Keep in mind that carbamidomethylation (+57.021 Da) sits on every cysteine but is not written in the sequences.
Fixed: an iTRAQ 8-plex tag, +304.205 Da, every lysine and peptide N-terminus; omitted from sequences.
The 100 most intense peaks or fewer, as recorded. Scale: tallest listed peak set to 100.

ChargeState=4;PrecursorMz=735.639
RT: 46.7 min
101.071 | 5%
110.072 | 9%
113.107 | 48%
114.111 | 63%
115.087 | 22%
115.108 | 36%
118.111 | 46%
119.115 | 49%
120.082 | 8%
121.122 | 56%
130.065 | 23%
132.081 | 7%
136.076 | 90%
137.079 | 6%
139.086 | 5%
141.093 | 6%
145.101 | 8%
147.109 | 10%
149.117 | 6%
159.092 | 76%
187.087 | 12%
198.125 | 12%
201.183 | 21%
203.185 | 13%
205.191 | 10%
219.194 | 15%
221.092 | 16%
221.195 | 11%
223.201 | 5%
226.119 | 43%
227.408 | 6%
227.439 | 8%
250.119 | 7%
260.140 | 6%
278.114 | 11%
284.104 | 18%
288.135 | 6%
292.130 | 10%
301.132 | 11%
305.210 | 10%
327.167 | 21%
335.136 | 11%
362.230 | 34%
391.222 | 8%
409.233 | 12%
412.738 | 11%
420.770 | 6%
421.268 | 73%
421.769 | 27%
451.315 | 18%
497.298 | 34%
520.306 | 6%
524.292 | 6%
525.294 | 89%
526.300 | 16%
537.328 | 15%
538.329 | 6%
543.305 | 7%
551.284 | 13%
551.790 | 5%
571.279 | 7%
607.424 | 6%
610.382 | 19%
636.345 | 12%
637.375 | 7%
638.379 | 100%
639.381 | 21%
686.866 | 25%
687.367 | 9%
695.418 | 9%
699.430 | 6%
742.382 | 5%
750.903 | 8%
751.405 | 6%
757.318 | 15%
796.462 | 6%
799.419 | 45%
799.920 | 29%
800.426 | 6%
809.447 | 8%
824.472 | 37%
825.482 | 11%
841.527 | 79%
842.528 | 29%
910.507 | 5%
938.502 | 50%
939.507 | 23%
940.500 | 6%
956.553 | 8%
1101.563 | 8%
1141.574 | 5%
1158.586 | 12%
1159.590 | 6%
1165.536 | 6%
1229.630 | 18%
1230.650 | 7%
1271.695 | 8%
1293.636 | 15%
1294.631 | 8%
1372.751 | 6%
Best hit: GYIWNYGALPQTWEDPHRK, 99%
PTMs: only the fixed ones | Formula: C123[13C]14H199N35[15N]2O35 | Share of listed intensity explained: 81% | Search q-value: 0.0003 | From protein: inorganic diphosphatase (PPA2, A0A452DW40) | Protein positions: 145-163 | Species: Capra hircus
Peak annotations:
* 638.379 = b3
* 136.076 = imm Y
* 525.294 = b2
* 841.527 = y4
* 159.092 = imm W
* 421.268 = y4++
* 114.111 = reporter
* 121.122 = reporter
* 938.502 = b5
* 119.115 = reporter
* 113.107 = reporter
* 118.111 = reporter
* 799.419 = y10++
* 226.119 = int(PQ)
* 824.472 = b4
* 115.108 = reporter
* 362.230 = b1
* 497.298 = a2
* 842.528 = y4 isotope
* 799.920 = y10++ isotope
* 421.769 = y4++ isotope
* 686.866 = y8++
* 939.507 = b5 isotope
* 639.381 = b3 isotope
* 327.167 = int(PQT)
* 610.382 = a3
* 451.315 = y1
* 1229.630 = b8
* 221.092 = int(YG)
* 526.300 = b2 isotope
* 757.318 = int(PQTWED)
* 636.345 = y7++
* 198.125 = int(PQ-CO)
* 1158.586 = b7
* 301.132 = int(WN)
* 278.114 = int(NY)
* 825.482 = b4 isotope
* 335.136 = int(NYG)
* 305.210 = tag ion
* 292.130 = int(YGA)
* 687.367 = y8++ isotope
* 110.072 = imm H
* 956.553 = y5
* 1271.695 = y7
* 391.222 = int(PHR)
* 750.903 = y9++
* 1101.563 = b6
* 250.119 = int(NY-CO)
* 543.305 = y6++
* 1372.751 = y8
* 1159.590 = b7 isotope
* 288.135 = int(TW)
* 137.079 = imm Y isotope
* 796.462 = a4
* 607.424 = y2
* 751.405 = y9++ isotope
* 800.426 = y10++ 2nd isotope
* 260.140 = int(TW-CO)
* 101.071 = imm Q
* 910.507 = a5
* 742.382 = y9-NH3++
* 1141.574 = b7-NH3

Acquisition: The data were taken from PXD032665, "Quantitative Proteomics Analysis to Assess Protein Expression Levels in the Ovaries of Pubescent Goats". The sample was sourced from Capra hircus. Experimental condition: strain: Anhui white goat; material: ovary; itraq mix: prepubertal and pubertal ovaries. Proteins were subjected to digestion with trypsin. The measurements were made on Q Exactive HF.